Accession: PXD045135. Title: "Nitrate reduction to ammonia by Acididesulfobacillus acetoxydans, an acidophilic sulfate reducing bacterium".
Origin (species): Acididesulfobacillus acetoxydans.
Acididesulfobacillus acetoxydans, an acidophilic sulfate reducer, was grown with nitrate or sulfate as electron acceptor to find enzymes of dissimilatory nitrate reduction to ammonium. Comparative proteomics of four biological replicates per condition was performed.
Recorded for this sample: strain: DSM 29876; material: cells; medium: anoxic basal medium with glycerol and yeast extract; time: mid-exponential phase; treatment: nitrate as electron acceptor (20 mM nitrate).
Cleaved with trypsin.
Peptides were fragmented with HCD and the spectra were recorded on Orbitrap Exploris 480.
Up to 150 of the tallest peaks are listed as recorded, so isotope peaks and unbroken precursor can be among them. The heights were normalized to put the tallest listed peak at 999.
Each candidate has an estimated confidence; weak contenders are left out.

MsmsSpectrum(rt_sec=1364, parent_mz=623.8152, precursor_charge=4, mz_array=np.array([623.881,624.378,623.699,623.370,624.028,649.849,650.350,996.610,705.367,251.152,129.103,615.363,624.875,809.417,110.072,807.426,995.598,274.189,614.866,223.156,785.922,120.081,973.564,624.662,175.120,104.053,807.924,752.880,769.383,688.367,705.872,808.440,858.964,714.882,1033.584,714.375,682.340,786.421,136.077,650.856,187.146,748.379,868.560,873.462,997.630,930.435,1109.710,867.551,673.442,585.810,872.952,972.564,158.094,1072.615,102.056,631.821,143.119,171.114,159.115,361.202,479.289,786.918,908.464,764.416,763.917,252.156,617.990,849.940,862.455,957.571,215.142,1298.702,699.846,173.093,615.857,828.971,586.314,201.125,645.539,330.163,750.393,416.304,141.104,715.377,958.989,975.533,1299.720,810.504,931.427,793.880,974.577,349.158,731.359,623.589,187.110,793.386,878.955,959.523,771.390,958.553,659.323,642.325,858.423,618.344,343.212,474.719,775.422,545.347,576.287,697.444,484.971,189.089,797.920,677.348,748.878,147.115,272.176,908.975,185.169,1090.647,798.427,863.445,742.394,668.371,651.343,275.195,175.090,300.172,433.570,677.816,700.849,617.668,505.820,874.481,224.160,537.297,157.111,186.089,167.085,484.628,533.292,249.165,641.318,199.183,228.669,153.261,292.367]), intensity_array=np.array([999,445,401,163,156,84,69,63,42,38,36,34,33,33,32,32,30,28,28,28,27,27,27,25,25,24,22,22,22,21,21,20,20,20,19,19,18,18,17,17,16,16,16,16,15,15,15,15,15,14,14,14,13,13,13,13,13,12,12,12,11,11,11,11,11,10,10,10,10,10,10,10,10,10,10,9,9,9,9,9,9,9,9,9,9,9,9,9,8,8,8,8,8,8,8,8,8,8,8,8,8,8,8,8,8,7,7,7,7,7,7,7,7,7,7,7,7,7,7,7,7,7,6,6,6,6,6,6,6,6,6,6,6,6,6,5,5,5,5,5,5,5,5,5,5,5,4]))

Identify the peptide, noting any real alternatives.
NAYNITAMSVEPEDFHKEIRK, 99%

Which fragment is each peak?
y10²⁺ 649.849
y10²⁺ M+1 650.350
y11-H2O²⁺ 705.367
y1-H2O 129.103
H immonium 110.072
y13²⁺ 807.426
F immonium 120.081
M immonium 104.053
y13²⁺ M+1 807.924
y11-H2O²⁺ M+1 705.872
y11²⁺ M+1 714.882
y11²⁺ 714.375
Y immonium 136.077
y10²⁺ M+2 650.856
b7 748.379
y5 673.442
y14²⁺ 872.952
a2 158.094
E immonium 102.056
y7²⁺ 479.289
y15²⁺ 908.464
y12²⁺ M+1 764.416
y12²⁺ 763.917
y7 957.571
y10 1298.702
y3 416.304
y16²⁺ 958.989
y6 810.504
b3 349.158
b6-H2O 659.323
y4 545.347
b5 576.287
y17³⁺ 677.348
y1 147.115
y10³⁺ 433.570
b2 186.089